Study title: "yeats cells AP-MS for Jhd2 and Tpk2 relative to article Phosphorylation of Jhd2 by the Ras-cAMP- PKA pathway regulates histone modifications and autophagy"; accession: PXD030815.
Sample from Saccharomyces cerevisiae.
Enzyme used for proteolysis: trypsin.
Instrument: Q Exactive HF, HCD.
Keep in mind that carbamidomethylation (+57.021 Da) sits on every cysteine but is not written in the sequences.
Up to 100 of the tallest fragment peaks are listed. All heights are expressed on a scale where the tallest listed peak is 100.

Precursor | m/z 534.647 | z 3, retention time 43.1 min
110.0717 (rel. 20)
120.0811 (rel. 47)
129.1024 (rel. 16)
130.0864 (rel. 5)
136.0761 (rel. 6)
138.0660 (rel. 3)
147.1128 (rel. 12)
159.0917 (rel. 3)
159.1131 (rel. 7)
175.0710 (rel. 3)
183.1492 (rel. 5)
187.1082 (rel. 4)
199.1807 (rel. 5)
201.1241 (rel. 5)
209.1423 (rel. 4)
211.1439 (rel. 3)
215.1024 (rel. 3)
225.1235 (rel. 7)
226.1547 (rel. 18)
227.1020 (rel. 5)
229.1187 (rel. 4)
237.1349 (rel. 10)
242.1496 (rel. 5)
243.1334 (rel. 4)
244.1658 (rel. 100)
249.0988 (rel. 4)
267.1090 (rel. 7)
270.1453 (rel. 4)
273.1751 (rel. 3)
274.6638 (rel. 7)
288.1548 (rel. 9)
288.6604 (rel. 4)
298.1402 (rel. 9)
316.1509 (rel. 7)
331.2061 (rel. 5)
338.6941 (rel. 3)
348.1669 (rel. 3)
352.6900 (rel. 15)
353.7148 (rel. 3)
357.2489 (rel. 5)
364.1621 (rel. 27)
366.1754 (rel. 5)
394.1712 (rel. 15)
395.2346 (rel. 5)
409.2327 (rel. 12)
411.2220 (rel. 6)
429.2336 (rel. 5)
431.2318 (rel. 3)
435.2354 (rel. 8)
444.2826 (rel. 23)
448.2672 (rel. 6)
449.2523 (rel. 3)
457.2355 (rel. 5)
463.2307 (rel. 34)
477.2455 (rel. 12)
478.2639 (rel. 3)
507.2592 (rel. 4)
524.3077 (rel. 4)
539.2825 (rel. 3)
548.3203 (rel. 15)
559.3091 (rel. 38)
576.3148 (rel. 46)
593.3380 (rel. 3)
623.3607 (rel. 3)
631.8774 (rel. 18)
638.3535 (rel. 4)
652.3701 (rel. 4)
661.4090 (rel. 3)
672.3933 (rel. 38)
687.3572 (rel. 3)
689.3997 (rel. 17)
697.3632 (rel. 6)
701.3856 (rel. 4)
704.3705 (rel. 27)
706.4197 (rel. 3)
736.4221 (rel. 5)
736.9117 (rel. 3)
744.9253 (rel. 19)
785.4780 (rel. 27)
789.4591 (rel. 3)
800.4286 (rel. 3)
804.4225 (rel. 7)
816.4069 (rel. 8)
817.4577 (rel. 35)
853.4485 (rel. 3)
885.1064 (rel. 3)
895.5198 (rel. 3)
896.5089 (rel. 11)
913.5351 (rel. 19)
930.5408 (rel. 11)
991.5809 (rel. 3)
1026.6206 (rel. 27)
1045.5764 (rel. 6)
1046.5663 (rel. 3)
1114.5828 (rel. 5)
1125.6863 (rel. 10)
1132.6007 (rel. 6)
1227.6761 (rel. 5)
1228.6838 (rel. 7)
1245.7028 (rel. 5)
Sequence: IPEHVIQLLDSLPK
Probability correct: 0.99
Not ruled out: none in contention
PTMs: none; Explained intensity: 73%; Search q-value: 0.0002; Protein: Citrate synthase, mitochondrial (CIT1, P00890); Residues: 159-172; Species: Saccharomyces cerevisiae; Residues whose order the peaks leave open: none
Annotated peaks:
- 147.11: y1
- 244.17: y2
- 357.25: y3
- 444.28: y4
- 559.31: y5
- 672.39: y6
- 785.48: y7
- 913.54: y8
- 1026.62: y9
- 1125.69: y10
- 631.88: y11^2
- 744.93: y13^2
- 211.14: b2
- 477.25: b4
- 576.31: b5
- 288.66: b5^2
- 689.40: b6
- 817.46: b7
- 409.23: b7^2
- 930.54: b8
- 129.10: y1-18
- 130.09: y1-17
- 226.15: y2-18
- 895.52: y8-18
- 896.51: y8-17
- 448.27: y8-18^2
- 623.36: y11-17^2
- 800.43: b7-17
- 1227.68: b11-18
- 183.15: a2
- 449.25: a4
- 548.32: a5
- 789.46: a7
- 201.12: int. SL
- 227.10: int. PE
- 229.12: int. LD
- 237.13: int. HV
- 242.15: int. IQ
- 249.10: int. EH-18
- 267.11: int. EH
- 298.14: int. LDS-18
- 316.15: int. LDS
- 348.17: int. EHV-18
- 364.16: int. PEH
- 366.18: int. EHV
- 429.23: int. LLDS
- 463.23: int. PEHV
- 704.37: int. PEHVIQ
- 110.07: imm H
- 1228.68: b11-18+i